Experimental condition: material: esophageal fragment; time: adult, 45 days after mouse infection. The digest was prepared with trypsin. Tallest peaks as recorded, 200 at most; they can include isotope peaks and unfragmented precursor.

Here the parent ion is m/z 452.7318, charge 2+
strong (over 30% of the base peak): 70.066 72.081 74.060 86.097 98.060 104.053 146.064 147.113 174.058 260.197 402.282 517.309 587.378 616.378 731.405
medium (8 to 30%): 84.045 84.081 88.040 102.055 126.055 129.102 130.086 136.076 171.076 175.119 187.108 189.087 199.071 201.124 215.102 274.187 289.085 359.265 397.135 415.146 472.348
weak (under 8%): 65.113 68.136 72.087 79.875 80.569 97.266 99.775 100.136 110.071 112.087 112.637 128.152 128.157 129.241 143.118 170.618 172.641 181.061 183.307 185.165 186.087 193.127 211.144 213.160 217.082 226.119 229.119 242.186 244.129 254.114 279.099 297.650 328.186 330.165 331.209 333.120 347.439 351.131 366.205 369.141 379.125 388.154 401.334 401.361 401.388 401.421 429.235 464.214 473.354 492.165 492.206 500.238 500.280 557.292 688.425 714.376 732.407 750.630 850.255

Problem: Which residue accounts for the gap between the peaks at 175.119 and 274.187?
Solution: The match is valine (V): gap 99.068, residue mass 99.068.

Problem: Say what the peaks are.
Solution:
y1 +R 175.119
y2 +V 274.187
y3 +K 402.282
y4 +D 517.309
y5 +V 616.378
y6 +D 731.405
y6++ 366.205
b1 +(ac)-M 174.058
b2 +D 289.085
b3 +V 388.154
y4-NH3 500.280
y6-NH3 714.376
a1 146.064
internal-DV-CO 187.108
internal-DV 215.102
internal-DK 244.129
imm(V) 72.081
imm(K-NH3) 84.081
imm(D) 88.040
imm(M) 104.053
imm(R-NH3) 112.087
y6 isotope 732.407

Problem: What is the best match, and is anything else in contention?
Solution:
- (ac)-MDVDKVR - 0.99
Probably mixed in: ESTDIVLK (2+), giving y1 147.113, b2 217.082, y2 260.197, y3 359.265, y4 472.348, y5 587.378, y6 688.425